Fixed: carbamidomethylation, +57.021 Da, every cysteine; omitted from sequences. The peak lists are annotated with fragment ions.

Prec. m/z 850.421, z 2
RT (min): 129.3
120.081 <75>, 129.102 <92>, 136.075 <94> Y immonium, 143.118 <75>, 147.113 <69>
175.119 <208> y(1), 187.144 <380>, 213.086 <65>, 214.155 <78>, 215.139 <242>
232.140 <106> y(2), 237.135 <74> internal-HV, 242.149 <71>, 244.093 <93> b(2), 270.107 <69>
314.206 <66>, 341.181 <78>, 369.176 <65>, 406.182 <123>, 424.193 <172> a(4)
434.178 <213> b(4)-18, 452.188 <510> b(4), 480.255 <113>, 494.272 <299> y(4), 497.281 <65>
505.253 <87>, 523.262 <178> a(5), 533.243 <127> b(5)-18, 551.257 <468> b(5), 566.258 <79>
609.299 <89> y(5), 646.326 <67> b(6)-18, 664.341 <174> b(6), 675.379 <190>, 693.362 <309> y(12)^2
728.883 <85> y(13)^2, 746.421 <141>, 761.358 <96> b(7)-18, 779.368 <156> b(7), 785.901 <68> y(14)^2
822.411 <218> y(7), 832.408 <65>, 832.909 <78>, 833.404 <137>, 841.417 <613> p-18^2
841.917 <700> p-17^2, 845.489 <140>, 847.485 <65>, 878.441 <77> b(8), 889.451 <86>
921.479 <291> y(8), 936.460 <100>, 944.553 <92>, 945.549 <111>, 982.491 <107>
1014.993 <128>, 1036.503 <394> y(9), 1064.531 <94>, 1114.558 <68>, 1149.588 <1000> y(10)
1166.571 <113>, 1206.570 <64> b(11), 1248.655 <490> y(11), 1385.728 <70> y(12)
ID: ENAHVLDVNVDYVGR
Confidence: confident, 99%
Other candidates: none close
Modified residues: none
Calculated mass: 1698.8325 Da

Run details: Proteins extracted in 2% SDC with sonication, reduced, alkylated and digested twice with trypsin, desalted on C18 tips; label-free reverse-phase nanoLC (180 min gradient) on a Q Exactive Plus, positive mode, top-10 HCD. Sample details: organism: Synechococcus; treatment: cyanophage infection. The protease used was trypsin. The technique used to fragment the peptides was HCD.